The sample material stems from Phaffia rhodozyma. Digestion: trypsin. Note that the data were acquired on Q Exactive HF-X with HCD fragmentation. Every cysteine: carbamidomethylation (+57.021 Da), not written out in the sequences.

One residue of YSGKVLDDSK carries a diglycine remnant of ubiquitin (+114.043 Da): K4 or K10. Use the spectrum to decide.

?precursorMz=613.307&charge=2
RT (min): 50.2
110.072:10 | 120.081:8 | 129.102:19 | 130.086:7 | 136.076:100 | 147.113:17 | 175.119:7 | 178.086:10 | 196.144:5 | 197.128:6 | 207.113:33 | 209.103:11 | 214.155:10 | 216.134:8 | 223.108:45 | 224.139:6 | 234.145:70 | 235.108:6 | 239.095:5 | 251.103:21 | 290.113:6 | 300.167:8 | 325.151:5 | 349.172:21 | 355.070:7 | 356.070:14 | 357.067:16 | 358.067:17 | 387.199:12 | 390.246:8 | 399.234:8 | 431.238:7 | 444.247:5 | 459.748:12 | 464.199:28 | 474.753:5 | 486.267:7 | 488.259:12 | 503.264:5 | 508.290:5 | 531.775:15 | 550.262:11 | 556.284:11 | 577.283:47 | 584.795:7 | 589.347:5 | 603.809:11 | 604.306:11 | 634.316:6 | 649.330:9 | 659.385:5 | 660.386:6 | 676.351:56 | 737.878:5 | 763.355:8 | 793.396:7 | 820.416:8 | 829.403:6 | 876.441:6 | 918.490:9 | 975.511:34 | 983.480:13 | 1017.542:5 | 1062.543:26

K4 carries the modification: YSGK(+114.04)VLDDSK. The evidence from y2 at 234.145, y5 at 577.283 and y6 at 676.351 fits K4 and not K10.

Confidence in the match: 99%
Fragment annotation:
y1	147.113
y2	234.145
y3	349.172
y4	464.199
y5	577.283
y6	676.351
y7	918.490
y7++	459.748
y8	975.511
y8++	488.259
y9	1062.543
y9++	531.775
b2	251.103
b4	550.262
b5	649.330
y1-H2O	129.102
y1-NH3	130.086
y2-H2O	216.134
b3-H2O	290.113
a2	223.108
precursor-H2O++	604.306
internal-GK(+114.04)	300.167
internal-SGK(+114.04)	387.199
internal-GK(+114.04)V	399.234
internal-SGK(+114.04)V	486.267
Y immonium	136.076